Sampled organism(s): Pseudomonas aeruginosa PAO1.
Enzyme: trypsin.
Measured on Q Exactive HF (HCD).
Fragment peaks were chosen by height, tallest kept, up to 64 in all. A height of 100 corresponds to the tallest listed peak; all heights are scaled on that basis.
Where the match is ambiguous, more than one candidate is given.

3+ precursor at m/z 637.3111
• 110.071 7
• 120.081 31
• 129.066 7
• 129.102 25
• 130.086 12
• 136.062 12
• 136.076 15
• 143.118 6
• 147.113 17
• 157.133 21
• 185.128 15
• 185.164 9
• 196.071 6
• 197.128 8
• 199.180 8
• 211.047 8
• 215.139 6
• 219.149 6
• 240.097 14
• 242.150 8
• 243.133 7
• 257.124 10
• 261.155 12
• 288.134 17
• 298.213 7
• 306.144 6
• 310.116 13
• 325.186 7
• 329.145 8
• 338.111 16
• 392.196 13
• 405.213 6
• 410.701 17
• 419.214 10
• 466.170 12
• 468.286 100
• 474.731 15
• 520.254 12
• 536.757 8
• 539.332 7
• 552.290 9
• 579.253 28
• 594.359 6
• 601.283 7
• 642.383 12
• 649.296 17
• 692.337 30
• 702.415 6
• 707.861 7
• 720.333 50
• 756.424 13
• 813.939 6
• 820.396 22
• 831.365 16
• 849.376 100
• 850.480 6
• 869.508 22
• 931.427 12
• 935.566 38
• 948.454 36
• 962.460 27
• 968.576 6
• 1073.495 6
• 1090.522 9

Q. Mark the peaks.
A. 147.113 y1 +K, 261.155 y2 +N, 392.196 y3 +M, 520.254 y4 +Q, 649.296 y5 +E, 720.333 y6 +A, 849.376 y7 +E, 962.460 y8 +I, 1090.522 y9 +Q, 466.170 b3 +(ac)-T(ph)NK, 579.253 b4 +I, 692.337 b5 +I, 820.396 b6 +Q, 410.701 b6 2+, 948.454 b7 +Q, 474.731 b7 2+, 129.102 y1-H2O, 130.086 y1-NH3, 831.365 y7-H2O, 1073.495 y9-NH3, 536.757 y9-H2O 2+, 601.283 y10-NH3 2+, 240.097 b2-H3PO4, 594.359 b5-H3PO4, 850.480 b7-H3PO4, 931.427 b7-NH3, 215.139 internal IE-CO, 242.150 internal IQ, 243.133 internal IE, 257.124 internal QQ, 329.145 internal AEQ

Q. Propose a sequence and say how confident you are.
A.
1. (ac)-T(ph)NKIIQQIEAEQMNK	0.99

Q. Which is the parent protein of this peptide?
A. Large ribosomal subunit protein bL19 (rplS, Q9HXQ2), residues 2 to 16.

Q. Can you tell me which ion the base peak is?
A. m/z 849.376, ion y7, the last 7 residues (EAEQMNK), charge 1+.